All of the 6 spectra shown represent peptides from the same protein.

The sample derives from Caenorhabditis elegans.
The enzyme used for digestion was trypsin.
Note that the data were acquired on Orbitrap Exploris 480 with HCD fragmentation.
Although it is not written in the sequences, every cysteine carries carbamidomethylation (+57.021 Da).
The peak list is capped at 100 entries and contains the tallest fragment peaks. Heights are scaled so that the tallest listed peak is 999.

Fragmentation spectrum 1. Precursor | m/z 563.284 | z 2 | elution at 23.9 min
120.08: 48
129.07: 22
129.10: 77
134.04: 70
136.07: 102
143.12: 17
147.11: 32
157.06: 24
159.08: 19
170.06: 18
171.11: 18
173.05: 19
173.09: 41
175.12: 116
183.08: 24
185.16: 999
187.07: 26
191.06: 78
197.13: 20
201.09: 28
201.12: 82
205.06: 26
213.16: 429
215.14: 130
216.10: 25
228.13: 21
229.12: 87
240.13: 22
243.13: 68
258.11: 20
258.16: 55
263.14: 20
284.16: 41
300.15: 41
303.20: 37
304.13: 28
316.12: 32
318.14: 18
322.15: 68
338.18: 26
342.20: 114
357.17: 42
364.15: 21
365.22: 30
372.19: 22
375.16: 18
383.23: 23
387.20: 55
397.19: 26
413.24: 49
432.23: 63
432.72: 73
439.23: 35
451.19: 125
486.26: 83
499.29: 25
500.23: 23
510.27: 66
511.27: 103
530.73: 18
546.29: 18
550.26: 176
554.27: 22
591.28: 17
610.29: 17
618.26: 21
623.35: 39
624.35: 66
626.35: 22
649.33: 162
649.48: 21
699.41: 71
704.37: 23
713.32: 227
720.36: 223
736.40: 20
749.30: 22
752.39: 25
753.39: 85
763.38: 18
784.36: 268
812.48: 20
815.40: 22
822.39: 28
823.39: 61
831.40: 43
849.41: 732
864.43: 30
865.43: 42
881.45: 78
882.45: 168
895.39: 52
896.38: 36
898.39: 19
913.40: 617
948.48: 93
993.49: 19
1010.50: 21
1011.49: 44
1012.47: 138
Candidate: IVEAYVEM[+15.9949]R
Chance of being right: 99%
Assigned peaks: 136.07 = imm(Y), 173.09 = int. EA-CO, 175.12 = y1, 183.08 = int. EA-H2O, 185.16 = a2, 201.09 = int. EA, 201.12 = int. VE-CO, 213.16 = b2, 229.12 = int. VE, 258.16 = y2-CH4SO, 263.14 = int. YV, 300.15 = int. VEA, 322.15 = y2, 342.20 = b3, 357.17 = y5++, 364.15 = int. EAY, 387.20 = y3-CH4SO, 413.24 = b4, 451.19 = y3, 486.26 = y4-CH4SO, 550.26 = y4, 554.27 = p-H2O++, 649.33 = y5-CH4SO, 713.32 = y5, 720.36 = y6-CH4SO, 784.36 = y6, 849.41 = y7-CH4SO, 895.39 = y7-H2O, 896.38 = y7-NH3, 913.40 = y7, 948.48 = y8-CH4SO, 1012.47 = y8

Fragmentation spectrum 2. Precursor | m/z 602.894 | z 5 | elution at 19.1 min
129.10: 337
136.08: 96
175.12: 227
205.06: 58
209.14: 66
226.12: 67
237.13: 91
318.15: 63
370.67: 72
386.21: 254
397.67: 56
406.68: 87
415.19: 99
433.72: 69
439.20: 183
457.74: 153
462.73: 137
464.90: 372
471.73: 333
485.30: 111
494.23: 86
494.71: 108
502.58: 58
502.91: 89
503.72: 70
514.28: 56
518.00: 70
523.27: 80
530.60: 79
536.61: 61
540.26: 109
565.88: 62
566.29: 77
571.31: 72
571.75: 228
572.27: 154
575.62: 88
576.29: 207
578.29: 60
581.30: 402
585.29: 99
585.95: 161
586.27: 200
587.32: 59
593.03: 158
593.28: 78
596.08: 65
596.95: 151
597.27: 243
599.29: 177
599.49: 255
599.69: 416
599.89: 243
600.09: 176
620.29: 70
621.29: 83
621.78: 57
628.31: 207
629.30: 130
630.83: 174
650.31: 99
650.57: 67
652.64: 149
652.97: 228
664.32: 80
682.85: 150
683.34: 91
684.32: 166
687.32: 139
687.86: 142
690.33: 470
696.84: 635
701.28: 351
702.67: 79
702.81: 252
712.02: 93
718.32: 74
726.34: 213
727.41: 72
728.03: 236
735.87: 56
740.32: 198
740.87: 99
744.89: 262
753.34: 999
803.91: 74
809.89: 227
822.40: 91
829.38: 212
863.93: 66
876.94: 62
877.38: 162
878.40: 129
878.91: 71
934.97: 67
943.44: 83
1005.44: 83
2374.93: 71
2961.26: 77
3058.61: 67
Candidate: ADRENDKILAEHITYVHQHGCHPNR
Chance of being right: 99%
Assigned peaks: 136.08 = imm(Y), 175.12 = y1, 209.14 = int. VH-CO, 237.13 = int. VH, 370.67 = y6++, 386.21 = y3, 406.68 = b7-NH3++, 415.19 = b7++, 439.20 = y7++, 462.73 = b8-H2O++, 464.90 = b12+++, 471.73 = b8++, 494.71 = y8-NH3++, 523.27 = y4, 540.26 = y13+++, 571.75 = y9++, 585.95 = y14+++, 599.29 = p-H2O^5, 599.49 = p-NH3^5, 599.69 = p-NH3^5 M+1, 599.89 = p-NH3^5 M+2, 621.29 = y10++, 628.31 = b11++, 652.64 = y16+++, 652.97 = y16+++ M+1, 690.33 = y17+++, 696.84 = b12++, 701.28 = b6, 702.81 = y11++, 712.02 = b18+++, 728.03 = y18+++, 740.32 = y6, 753.34 = y12++, 803.91 = b14++, 809.89 = y13++, 829.38 = b7, 876.94 = b15-NH3++, 877.38 = y7, 878.40 = y14++, 934.97 = b16++, 1005.44 = y8

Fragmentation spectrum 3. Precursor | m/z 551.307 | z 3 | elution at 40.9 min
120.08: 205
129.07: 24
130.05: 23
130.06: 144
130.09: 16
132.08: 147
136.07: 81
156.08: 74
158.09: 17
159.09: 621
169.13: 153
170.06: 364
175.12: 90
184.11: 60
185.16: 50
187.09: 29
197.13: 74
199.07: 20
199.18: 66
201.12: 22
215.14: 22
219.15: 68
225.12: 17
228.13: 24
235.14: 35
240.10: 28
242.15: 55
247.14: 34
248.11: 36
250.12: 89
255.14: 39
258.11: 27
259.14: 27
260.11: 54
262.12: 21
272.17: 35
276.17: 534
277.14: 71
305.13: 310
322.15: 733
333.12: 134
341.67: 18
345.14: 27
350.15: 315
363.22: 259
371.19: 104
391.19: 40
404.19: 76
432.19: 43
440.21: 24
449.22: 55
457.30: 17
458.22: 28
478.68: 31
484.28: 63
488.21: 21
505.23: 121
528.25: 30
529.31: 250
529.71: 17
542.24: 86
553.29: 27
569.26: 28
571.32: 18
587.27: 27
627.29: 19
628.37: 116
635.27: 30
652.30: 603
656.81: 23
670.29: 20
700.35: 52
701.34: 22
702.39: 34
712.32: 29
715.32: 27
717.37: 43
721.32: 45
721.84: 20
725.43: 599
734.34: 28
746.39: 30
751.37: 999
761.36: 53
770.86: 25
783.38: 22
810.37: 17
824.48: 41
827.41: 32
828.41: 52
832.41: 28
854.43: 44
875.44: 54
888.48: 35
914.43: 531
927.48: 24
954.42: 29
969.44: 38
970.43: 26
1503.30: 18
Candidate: IQELSEQVPVGSIPR
Chance of being right: 99%
Assigned peaks: 158.09 = y1-NH3, 175.12 = y1, 225.12 = b2-NH3, 228.13 = y4-NH3++, 242.15 = b2, 255.14 = y2-NH3, 272.17 = y2, 363.22 = y7++, 371.19 = b3, 484.28 = b4, 529.31 = y5, 553.29 = b5-H2O, 628.37 = y6, 700.35 = b6, 725.43 = y7, 828.41 = b7, 927.48 = b8

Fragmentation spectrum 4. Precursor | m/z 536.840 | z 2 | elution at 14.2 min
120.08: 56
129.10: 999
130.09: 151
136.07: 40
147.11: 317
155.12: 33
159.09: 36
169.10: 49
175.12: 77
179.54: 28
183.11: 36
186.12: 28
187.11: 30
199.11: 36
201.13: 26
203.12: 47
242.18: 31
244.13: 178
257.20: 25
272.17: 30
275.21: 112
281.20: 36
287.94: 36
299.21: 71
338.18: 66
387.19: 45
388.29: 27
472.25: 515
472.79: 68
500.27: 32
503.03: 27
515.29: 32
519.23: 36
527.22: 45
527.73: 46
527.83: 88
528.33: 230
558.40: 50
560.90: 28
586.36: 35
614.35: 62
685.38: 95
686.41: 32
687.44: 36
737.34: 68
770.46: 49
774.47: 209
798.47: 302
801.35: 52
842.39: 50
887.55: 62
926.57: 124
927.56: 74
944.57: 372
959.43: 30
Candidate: KGISEVALKK
Chance of being right: 99%
Assigned peaks: 129.10 = y1-H2O, 130.09 = y1-NH3, 147.11 = y1, 169.10 = b2-NH3, 186.12 = b2, 242.18 = int. LK, 257.20 = y2-H2O, 275.21 = y2, 281.20 = b3-H2O, 299.21 = b3, 387.19 = int. GISE, 388.29 = y3, 472.79 = y9++, 515.29 = b5, 527.83 = p-H2O++, 528.33 = p-NH3++, 558.40 = y5, 586.36 = a6, 614.35 = b6, 685.38 = b7, 687.44 = y6, 774.47 = y7, 798.47 = b8, 887.55 = y8, 926.57 = b9, 927.56 = y9-NH3, 944.57 = y9

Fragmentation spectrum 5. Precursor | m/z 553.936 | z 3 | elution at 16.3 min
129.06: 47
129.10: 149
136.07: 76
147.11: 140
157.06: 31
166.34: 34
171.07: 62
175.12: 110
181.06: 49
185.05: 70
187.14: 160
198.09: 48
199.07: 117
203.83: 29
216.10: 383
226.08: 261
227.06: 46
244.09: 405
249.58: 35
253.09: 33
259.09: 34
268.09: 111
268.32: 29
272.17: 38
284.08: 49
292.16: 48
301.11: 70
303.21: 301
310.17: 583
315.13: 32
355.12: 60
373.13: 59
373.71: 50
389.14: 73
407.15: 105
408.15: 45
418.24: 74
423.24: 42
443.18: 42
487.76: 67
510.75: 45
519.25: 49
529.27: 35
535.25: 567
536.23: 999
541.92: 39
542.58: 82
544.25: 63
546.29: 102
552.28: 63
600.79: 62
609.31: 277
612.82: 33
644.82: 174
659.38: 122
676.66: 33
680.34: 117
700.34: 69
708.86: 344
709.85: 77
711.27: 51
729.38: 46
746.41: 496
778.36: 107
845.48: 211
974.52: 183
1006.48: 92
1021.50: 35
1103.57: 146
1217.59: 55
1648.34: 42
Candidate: NEGAANEEVSLQDKR
Chance of being right: 99%
Assigned peaks: 129.06 = int. GA, 175.12 = y1, 216.10 = a2, 226.08 = b2-H2O, 227.06 = b2-NH3, 244.09 = b2, 259.09 = int. EE, 284.08 = b3-NH3, 301.11 = b3, 303.21 = y2, 315.13 = int. ANE, 355.12 = b4-NH3, 373.13 = int. NEE, 373.71 = y6++, 418.24 = y3, 423.24 = y7++, 443.18 = b5, 487.76 = y8++, 529.27 = y4-NH3, 546.29 = y4, 552.28 = y9++, 600.79 = y10-NH3++, 609.31 = y10++, 644.82 = y11++, 659.38 = y5, 680.34 = y12++, 700.34 = y13-NH3++, 708.86 = y13++, 729.38 = y6-NH3, 746.41 = y6, 845.48 = y7, 974.52 = y8, 1103.57 = y9, 1217.59 = y10

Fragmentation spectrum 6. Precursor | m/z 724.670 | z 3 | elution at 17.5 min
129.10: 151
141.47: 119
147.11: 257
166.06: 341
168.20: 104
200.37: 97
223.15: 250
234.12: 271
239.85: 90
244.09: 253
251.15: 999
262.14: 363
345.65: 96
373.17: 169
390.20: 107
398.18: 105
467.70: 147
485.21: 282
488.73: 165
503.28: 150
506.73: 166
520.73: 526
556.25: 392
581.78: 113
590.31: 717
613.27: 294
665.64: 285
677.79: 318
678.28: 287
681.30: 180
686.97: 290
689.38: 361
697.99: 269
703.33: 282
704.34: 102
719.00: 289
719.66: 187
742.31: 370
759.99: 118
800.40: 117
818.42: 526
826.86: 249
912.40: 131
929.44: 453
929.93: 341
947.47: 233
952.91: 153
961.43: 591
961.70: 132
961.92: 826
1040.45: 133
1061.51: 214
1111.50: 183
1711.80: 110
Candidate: LHM[+15.9949]DRNEGAANEEVSLQDK
Chance of being right: 99%
Assigned peaks: 129.10 = y1-H2O, 147.11 = y1, 223.15 = a2, 244.09 = int. NE, 251.15 = b2, 262.14 = y2, 373.17 = y3-NH3, 390.20 = y3, 398.18 = b3, 485.21 = b8++, 503.28 = y4, 520.73 = b9++, 556.25 = b10++, 590.31 = y5, 613.27 = b11++, 677.79 = b12++, 686.97 = y18+++, 689.38 = y6, 703.33 = p-CH4SO+++, 719.00 = p-NH3+++, 742.31 = b13++, 818.42 = y7, 912.40 = b7, 947.47 = y8, 952.91 = y17-NH3++, 961.43 = y17++, 1040.45 = b9, 1061.51 = y9, 1111.50 = b10

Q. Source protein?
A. DNA replication licensing factor MCM7 (mcm-7, O16297).

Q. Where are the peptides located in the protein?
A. LHMDRNEGAANEEVSLQDK (117-135), NEGAANEEVSLQDKR (122-136), IQELSEQVPVGSIPR (250-264), ADRENDKILAEHITYVHQHGCHPNR (534-558), IVEAYVEMR (591-599), KGISEVALKK (698-707).

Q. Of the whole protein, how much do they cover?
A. 11% (79 of 730 residues).